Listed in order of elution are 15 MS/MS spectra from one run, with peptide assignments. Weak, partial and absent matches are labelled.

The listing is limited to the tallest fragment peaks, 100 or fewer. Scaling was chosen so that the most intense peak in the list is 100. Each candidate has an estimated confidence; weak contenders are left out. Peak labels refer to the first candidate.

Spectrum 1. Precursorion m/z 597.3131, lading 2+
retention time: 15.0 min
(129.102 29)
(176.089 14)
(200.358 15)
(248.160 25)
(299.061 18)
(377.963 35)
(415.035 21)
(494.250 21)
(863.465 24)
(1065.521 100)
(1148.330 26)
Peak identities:
y2: 248.160
y8: 863.465
y10: 1065.521
y1-H2O: 129.102
Peptide matches: {"KSDMGQTVVTK": 0.90}

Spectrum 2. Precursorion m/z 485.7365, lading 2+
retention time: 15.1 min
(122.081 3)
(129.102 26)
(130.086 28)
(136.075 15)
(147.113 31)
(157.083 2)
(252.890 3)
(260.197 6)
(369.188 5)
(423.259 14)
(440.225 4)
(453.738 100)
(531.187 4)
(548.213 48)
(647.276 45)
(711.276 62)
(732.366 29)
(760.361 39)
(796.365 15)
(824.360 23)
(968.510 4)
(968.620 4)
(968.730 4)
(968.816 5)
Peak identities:
y1: 147.113
y2: 260.197
y3: 423.259
b4: 548.213
b5: 711.276
b6: 824.360
y1-H2O: 129.102
y1-NH3: 130.086
b3-CH4SO: 369.188
b4-NH3: 531.187
b5-CH4SO: 647.276
b6-CH4SO: 760.361
a6: 796.365
precursor-CH4SO 2+: 453.738
imm(Y): 136.075
Peptide matches: {"RM(ox)EDYIK": 0.75}

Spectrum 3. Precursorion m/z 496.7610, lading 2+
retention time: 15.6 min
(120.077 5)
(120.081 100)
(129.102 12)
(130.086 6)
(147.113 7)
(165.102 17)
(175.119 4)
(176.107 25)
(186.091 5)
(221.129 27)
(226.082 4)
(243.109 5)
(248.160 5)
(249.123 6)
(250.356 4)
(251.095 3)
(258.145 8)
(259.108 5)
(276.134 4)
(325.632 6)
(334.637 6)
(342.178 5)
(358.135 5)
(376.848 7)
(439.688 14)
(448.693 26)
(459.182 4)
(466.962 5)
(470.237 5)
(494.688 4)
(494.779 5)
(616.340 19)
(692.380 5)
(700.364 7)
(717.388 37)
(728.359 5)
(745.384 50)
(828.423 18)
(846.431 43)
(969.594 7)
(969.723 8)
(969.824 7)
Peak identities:
y1: 147.113
y2: 248.160
y6: 717.388
b2: 276.134
y1-H2O: 129.102
y1-NH3: 130.086
y6-NH3: 700.364
y7-NH3: 828.423
b2-NH3: 259.108
internal NQNL: 470.237
imm(F): 120.081
Peptide matches: {"FQNQNLTK": 0.65}

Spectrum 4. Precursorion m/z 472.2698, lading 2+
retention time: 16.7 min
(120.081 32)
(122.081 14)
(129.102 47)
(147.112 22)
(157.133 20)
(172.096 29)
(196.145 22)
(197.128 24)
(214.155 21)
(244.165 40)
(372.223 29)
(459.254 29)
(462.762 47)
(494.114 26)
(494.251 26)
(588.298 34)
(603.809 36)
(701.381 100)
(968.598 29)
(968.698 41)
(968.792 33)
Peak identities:
y1: 147.112
y2: 244.165
y3: 372.223
y4: 459.254
y5: 588.298
y6: 701.381
y1-H2O: 129.102
a2: 214.155
precursor-H2O 2+: 462.762
Peptide matches: {"QILESQPK with an M+1 precursor": 0.85}

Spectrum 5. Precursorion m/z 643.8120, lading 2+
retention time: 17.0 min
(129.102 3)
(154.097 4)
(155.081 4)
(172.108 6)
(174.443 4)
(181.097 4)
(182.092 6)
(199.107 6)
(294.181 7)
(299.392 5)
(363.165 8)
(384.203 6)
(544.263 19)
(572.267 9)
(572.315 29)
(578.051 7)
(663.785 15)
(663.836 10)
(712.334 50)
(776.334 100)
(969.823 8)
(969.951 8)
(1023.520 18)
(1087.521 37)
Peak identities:
y6: 776.334
y9: 1087.521
y9 2+: 544.263
y6-CH4SO: 712.334
y9-CH4SO: 1023.520
b2-H2O: 182.092
a2: 172.108
internal PT-H2O: 181.097
internal PT: 199.107
Peptide matches: {"QAPTIPEM(ox)NNR": 0.60}

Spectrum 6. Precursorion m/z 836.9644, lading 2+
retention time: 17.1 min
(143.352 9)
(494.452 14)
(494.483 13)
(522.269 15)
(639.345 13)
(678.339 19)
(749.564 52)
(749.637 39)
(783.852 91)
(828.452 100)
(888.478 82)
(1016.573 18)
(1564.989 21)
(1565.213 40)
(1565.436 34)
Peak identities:
y6: 678.339
y8: 888.478
y9: 1016.573
b6-H2O: 639.345
precursor-NH3 2+: 828.452
Peptide matches: {"QTISQVKPISTQQSK": 0.60}

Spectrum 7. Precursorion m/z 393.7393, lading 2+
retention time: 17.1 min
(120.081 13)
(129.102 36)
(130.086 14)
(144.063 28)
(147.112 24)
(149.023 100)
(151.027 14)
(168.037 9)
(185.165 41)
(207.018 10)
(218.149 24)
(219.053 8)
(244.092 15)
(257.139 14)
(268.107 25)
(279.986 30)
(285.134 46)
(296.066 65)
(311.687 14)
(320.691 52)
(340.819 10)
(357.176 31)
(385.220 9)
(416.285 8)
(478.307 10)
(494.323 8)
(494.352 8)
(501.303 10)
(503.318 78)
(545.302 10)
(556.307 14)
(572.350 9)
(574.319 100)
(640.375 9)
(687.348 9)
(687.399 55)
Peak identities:
y1: 147.112
y2: 218.149
y5: 574.319
y6: 687.399
y1-H2O: 129.102
y1-NH3: 130.086
y5-H2O: 556.307
a2: 185.165
precursor-NH3 2+: 385.220
internal IEN: 357.176
Peptide matches: {"VIENIAK": 0.80}

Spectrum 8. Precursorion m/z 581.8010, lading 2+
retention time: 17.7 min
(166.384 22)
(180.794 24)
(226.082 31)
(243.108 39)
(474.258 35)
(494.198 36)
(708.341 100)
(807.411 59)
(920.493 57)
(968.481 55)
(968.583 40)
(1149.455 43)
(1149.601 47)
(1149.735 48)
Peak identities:
y6: 708.341
y7: 807.411
y8: 920.493
b2: 243.108
b2-NH3: 226.082
Peptide matches: {"NQLVGNQYAR": 0.90}

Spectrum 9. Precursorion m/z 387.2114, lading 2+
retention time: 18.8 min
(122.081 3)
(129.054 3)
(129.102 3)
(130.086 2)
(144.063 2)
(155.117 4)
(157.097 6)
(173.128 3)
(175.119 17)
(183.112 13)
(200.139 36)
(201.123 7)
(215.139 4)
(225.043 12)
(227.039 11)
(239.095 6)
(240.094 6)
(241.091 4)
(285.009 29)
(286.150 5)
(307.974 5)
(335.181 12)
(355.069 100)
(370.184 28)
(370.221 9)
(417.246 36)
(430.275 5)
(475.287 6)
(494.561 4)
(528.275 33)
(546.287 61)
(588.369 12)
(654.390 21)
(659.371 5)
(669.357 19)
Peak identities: none made
Peptide matches: no confident match

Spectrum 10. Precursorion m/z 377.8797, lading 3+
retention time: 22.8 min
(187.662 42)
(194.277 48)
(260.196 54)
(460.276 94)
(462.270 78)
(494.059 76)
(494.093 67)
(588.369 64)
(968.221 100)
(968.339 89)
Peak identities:
y2: 260.196
y4: 460.276
y5: 588.369
Peptide matches: {"SLDDIKAELK": 0.90}

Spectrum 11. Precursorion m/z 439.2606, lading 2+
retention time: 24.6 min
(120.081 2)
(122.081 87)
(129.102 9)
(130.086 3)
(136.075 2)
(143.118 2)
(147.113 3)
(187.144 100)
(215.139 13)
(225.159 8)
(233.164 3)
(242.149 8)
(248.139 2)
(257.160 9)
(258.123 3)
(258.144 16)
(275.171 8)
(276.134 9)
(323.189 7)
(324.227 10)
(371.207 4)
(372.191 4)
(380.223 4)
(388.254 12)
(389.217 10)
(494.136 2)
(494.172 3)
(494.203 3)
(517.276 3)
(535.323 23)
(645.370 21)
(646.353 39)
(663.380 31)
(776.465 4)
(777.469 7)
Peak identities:
y1: 147.113
y2: 275.171
y3: 388.254
y4: 535.323
y5: 663.380
y6: 776.465
b2: 215.139
y1-H2O: 129.102
y1-NH3: 130.086
y2-H2O: 257.160
y2-NH3: 258.144
y5-NH3: 646.353
y6-NH3 2+: 380.223
a2: 187.144
internal LQ: 242.149
internal QF-CO: 248.139
internal QF: 276.134
internal LQF: 389.217
internal QFLQ: 517.276
imm(F): 120.081
Peptide matches: {"TLQFLQK": 0.99}

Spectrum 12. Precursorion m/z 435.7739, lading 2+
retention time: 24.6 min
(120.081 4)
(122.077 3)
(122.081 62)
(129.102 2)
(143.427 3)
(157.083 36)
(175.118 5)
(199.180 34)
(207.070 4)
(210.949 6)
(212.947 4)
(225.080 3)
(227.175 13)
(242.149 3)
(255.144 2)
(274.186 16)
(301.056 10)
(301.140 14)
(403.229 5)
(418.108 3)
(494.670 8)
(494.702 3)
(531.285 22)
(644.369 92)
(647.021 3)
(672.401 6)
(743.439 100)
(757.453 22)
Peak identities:
y3: 403.229
y4: 531.285
y5: 644.369
y6: 757.453
b2: 227.175
y1-H2O: 129.102
a2: 199.180
Peptide matches: {"IILQQQK": 0.35, "IIQLEVR": 0.35}

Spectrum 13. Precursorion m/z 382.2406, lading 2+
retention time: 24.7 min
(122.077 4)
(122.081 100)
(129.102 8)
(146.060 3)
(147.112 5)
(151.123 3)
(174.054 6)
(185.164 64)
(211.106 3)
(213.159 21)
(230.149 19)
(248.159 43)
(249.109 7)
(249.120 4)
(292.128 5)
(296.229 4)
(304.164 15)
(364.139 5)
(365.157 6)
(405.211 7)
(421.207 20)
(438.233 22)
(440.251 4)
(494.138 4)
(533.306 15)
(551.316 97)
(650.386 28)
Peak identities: none made
Peptide matches: no confident match

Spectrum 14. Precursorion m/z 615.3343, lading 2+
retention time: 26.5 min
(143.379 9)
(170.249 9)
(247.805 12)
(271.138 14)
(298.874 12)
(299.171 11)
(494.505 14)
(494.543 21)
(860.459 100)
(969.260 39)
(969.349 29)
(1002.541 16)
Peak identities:
y7: 860.459
y9: 1002.541
b4: 299.171
Peptide matches: {"GAVAAPLAEFQR": 0.90}

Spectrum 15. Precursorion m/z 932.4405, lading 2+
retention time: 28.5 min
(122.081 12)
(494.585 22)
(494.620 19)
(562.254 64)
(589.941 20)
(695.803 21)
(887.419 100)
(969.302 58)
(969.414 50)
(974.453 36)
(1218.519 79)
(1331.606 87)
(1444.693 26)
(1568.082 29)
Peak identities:
y5: 562.254
y8: 887.419
y9: 974.453
y11: 1218.519
y12: 1331.606
y13: 1444.693
Peptide matches: {"GQSFILDESPLDGDNTR": 0.90}

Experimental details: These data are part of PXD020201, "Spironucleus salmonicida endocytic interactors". The sample material stems from Spironucleus salmonicida. Experimental condition: extract: native anti-HA co-immunoprecipitation eluate. Proteolysis was carried out with trypsin. The instrument in this experiment was Orbitrap Fusion Lumos.